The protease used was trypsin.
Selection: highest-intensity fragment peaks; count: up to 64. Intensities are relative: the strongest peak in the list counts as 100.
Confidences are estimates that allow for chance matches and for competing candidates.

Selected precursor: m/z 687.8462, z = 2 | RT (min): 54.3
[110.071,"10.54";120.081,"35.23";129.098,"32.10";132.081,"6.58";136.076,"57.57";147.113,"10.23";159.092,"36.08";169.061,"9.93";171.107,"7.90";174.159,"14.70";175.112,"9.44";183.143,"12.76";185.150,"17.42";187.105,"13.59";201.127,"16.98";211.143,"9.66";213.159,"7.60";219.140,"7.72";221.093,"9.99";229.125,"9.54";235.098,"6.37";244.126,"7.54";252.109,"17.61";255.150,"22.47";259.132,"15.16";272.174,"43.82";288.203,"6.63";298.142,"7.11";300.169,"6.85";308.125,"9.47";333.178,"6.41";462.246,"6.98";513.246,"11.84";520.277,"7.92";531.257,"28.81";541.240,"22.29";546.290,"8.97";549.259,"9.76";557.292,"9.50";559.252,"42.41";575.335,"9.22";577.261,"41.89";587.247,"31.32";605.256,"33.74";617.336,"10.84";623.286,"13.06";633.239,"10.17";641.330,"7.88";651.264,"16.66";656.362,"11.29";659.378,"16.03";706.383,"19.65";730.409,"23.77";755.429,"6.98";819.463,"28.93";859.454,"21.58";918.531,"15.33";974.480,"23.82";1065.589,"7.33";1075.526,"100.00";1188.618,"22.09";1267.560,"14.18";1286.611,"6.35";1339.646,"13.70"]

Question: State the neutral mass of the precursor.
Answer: 1373.678 Da, calculated as (m/z − 1.00728) × 2.

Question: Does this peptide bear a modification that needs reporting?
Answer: No, nothing to report.

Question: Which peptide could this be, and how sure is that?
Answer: WLTDEALEELR
P(correct): 0.99

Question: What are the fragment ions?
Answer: 159.092 (immonium W), 272.174 (a(2)), 288.203 (y(2)), 300.169 (b(2)), 546.290 (y(4)), 659.378 (y(5)), 730.409 (y(6)), 859.454 (y(7)), 974.480 (y(8)), 1075.526 (y(9)), 1188.618 (y(10))

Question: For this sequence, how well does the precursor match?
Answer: Theoretical m/z 687.8486; mass error -3.5 ppm.

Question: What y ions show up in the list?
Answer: y2, y4, y5, y6, y7, y8, y9 and y10.

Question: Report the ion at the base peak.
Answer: The peak at m/z 1075.526 is y(9): the last 9 residues (TDEALEELR), charge 1+.

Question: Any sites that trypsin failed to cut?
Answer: No site was missed.